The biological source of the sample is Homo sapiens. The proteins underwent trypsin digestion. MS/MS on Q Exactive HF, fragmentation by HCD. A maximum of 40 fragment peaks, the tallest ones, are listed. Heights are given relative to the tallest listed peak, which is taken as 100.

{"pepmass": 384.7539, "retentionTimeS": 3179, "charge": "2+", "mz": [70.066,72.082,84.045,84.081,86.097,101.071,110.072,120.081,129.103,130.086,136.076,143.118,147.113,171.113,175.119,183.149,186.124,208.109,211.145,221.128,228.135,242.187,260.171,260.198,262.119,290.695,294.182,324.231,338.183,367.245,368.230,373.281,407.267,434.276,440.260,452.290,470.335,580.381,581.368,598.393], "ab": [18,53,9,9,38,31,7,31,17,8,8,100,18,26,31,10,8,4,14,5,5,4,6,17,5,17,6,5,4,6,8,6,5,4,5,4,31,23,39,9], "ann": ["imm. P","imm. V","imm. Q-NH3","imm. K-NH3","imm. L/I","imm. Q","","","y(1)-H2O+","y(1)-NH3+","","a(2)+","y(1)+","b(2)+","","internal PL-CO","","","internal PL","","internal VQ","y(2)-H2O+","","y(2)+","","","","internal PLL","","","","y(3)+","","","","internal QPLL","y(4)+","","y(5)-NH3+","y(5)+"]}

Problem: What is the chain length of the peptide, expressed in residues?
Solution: Its length is 7 residues.

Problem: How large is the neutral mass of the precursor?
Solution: The m/z less the proton mass (1.00728), all multiplied by 2, is 767.493 Da.

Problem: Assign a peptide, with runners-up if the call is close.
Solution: AVQPLLK, probability 98%